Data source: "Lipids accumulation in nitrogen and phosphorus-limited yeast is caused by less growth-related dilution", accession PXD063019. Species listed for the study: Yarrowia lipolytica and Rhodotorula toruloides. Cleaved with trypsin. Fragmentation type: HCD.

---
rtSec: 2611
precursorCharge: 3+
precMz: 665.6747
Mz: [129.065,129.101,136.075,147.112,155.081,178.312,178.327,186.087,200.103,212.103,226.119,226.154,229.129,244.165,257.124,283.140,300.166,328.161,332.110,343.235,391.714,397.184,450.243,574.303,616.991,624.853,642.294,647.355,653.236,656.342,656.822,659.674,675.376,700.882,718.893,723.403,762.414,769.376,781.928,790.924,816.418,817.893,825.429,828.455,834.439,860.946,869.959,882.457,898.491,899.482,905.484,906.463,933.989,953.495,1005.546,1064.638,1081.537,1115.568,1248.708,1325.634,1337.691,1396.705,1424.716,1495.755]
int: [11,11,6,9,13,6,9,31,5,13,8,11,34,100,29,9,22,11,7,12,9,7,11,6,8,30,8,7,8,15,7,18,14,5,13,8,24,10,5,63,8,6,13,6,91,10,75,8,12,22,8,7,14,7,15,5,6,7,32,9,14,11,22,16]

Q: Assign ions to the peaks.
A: y1 (147.11), y2 (244.17), y3 (343.24), y12 (1248.71), y12(2+) (624.85), y13(2+) (675.38), y14(2+) (718.89), y15(2+) (762.41), y16(2+) (790.92), y17(2+) (834.44), y18(2+) (869.96), y19(2+) (905.48), y20(2+) (933.99), b2 (129.07), b3 (186.09), b4 (257.12), b5 (328.16), y1-H2O (129.10), y2-H2O (226.15), y17-H2O(2+) (825.43), y18-H2O(2+) (860.95), b6-H2O (397.18), b19-H2O(2+) (817.89), a4 (229.13), a5 (300.17), prec-H2O(3+) (659.67), internal-AGA (200.10)

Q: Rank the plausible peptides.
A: {"GAGAASGSSTPSGHSVEVLVPK": 0.99}

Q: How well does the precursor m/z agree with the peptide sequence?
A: Against the calculated m/z of 665.6762, the error is -2.3 ppm.

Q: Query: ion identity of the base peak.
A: m/z 244.165 corresponds to y2, i.e. the last 2 residues (PK), charge 1+.